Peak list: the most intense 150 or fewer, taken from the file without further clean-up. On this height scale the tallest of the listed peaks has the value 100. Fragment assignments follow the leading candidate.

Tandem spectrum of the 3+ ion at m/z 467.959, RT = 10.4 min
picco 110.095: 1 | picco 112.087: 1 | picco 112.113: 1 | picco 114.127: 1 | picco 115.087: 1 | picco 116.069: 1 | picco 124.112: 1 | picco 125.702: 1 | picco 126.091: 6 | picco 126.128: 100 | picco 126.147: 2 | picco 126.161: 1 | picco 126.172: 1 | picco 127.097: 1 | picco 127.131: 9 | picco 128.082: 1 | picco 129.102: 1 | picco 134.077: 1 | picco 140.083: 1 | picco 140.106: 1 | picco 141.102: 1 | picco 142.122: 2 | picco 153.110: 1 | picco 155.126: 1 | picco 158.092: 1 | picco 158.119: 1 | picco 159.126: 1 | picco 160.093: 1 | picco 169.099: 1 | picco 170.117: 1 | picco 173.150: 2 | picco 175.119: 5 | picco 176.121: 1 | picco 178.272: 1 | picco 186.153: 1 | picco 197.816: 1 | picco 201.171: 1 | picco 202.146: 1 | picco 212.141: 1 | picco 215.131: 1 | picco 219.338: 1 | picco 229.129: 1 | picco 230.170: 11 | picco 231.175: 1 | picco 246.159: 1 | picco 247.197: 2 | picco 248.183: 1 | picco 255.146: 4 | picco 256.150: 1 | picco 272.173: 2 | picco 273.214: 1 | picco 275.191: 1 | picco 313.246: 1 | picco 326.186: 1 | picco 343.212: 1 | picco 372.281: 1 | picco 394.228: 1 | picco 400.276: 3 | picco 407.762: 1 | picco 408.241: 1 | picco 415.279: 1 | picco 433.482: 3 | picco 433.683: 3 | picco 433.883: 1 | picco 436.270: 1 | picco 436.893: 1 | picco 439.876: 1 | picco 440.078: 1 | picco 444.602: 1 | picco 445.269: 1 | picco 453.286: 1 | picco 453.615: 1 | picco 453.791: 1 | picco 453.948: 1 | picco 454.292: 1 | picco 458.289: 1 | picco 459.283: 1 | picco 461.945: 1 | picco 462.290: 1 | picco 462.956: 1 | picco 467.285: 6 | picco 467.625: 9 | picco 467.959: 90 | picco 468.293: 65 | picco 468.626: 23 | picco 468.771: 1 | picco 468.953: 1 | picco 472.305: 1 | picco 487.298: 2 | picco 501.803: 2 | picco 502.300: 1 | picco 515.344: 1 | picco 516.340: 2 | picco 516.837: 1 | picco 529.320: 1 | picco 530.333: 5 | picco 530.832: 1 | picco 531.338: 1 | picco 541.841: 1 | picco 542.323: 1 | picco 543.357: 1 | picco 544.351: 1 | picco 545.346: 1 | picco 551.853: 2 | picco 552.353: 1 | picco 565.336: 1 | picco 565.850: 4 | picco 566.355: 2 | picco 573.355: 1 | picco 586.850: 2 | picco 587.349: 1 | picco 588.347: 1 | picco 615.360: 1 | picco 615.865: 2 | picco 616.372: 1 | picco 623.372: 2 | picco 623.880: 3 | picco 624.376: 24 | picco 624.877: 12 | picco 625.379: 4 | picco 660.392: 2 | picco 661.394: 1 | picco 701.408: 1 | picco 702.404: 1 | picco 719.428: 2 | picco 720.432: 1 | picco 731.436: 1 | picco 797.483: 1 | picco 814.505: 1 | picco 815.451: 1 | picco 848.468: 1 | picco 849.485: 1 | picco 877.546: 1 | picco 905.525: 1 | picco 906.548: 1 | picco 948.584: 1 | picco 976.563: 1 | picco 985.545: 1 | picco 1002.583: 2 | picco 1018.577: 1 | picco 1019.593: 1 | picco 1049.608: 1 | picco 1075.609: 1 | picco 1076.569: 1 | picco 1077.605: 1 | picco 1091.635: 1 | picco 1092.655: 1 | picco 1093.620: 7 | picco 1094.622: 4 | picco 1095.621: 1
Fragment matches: reporter ion = 126.128; precursor+++ = 467.959; precursor+++ iso1 = 468.293; precursor+++ iso2 = 468.626; whole tag = 230.170; reporter ion = 127.131; K(ac)-NH3 immonium = 126.091; b6++ = 530.333; y1 = 175.119; b7++ = 565.850; y2-NH3 = 255.146; b1 = 400.276; b7++ iso1 = 566.355; y2 = 272.173; b2 = 487.298; y8++ = 501.803; y8 = 1002.583; b6++ iso1 = 530.832; y7++ = 458.289; precursor-NH3+++ = 462.290; y1-NH3 = 158.092; y8++ iso1 = 502.300; y6++ = 407.762; a1 = 372.281; y3-NH3 = 326.186; R-NH3 immonium = 112.087; y3 = 343.212; precursor-H2O+++ = 461.945; b6++ iso2 = 531.338; b5 = 702.404; whole tag iso1 = 231.175; y6-NH3 = 797.483; internal TGGK[TMT6plex] = 573.355; y8-NH3 = 985.545; y2-NH3 iso1 = 256.150; y6 = 814.505; y1 iso1 = 176.121
Best match: [TMT6plex]-K[Acetyl]STGGK[TMT6plex]APR (90%)
Bond coverage: 7 of 8 | Neutral mass: 1400.855 Da

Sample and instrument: Species in the dataset: Homo sapiens and Rattus norvegicus. enzyme=Arg-C. Data were collected with HCD fragmentation on Orbitrap Fusion Lumos.